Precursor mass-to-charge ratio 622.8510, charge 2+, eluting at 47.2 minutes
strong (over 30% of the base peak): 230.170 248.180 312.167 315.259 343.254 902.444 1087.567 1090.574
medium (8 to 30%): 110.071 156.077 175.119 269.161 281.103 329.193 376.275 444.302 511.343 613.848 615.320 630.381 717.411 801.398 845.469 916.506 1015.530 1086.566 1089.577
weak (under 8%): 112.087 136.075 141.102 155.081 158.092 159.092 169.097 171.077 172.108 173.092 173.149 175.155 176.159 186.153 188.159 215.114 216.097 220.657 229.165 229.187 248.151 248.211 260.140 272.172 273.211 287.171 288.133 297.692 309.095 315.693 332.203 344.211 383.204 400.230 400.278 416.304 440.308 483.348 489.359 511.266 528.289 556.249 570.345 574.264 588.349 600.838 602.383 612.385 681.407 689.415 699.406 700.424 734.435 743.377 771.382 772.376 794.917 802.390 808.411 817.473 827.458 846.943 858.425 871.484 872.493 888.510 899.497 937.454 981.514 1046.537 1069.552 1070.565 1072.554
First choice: [TMT6plex]-LTWSQAPGR - 0.99
Modified residues: a TMT 6/10/11-plex tag on the N-terminus; Elemental formula: C53[13C]4H90N15[15N]O15; Mass error: -0.1 ppm; Explained intensity: 54%; Organism: Mus musculus; Precursor neutral mass: 1243.687 Da; Order not shown by the fragments: P7-G8
Labelled peaks:
112.087,imm R-NH3
141.102,AP-CO internal
155.081,PG internal
158.092,y1-NH3
159.092,imm W
169.097,AP internal
175.119,y1
215.114,y2-NH3
216.097,SQ internal
230.170,tag ion
260.140,TW-CO internal
288.133,TW internal
312.167,y3-NH3
315.259,a1
329.193,y3
343.254,b1
383.204,y4-NH3
400.230,y4
416.304,a2
444.302,b2
511.266,y5-NH3
528.289,y5
602.383,a3
613.848,precursor-H2O²⁺
615.320,y6
630.381,b3
689.415,a4
699.406,b4-H2O
717.411,b4
801.398,y7
817.473,a5
827.458,b5-H2O
845.469,b5
888.510,a6
902.444,y8
916.506,b6

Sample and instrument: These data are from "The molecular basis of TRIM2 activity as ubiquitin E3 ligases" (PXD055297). The study's record names Homo sapiens and Mus musculus. Recorded for this sample: method: TMT isobaric labelling, high pH reversed-phase fractionation, nanoLC-MS/MS DDA; fraction: fraction 3. The protease used was trypsin. For these spectra the fragmentation method was HCD.